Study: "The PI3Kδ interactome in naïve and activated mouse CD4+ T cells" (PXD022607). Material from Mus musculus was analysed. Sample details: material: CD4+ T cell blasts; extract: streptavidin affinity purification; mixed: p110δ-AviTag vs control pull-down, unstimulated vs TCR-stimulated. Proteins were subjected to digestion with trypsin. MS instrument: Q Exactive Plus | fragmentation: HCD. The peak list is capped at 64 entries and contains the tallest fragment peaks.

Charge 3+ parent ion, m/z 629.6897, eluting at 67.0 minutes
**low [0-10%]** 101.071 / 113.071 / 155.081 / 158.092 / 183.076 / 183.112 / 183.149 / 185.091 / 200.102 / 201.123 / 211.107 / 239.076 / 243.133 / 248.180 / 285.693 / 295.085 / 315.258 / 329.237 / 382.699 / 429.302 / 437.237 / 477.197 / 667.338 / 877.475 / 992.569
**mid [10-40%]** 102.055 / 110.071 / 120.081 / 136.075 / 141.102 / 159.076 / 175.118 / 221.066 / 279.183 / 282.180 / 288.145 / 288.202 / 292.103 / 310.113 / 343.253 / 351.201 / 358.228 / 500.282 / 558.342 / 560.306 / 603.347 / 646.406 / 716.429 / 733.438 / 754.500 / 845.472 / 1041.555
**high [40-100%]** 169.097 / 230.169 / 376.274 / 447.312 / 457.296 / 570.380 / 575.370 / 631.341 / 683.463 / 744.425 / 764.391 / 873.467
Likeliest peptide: (tmt)-LC(cam)GALEPALSAQAK(tmt)
Confidence in the match: high, 90%
Chemical formula: C77[13C]8H145N19[15N]2O24S
Precursor error: -12.1 ppm
Explained intensity: 57%
Bonds covered: 11 of 13
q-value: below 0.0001
Protein: RAS protein activator like-3 (Rasal3, Q8C2K5)
Position in protein: 472-485
Residues whose order the peaks leave open: C2-G3, P7-A8
Assignments:
* 101.071 = immonium Q
* 102.055 = immonium E
* 141.102 = int. PA-CO
* 159.076 = int. SA
* 169.097 = int. PA
* 183.112 = int. LS-H2O
* 200.102 = int. AQ
* 201.123 = int. LS
* 230.169 = tag ion
* 243.133 = int. LE
* 282.180 = int. PAL
* 315.258 = a1
* 343.253 = b1
* 376.274 = y1
* 429.302 = y2-H2O
* 447.312 = y2
* 558.342 = y3-NH3
* 560.306 = b3
* 575.370 = y3
* 603.347 = a4
* 631.341 = b4
* 646.406 = y4
* 716.429 = a5
* 733.438 = y5
* 744.425 = b5
* 845.472 = a6
* 873.467 = b6
* 1041.555 = b8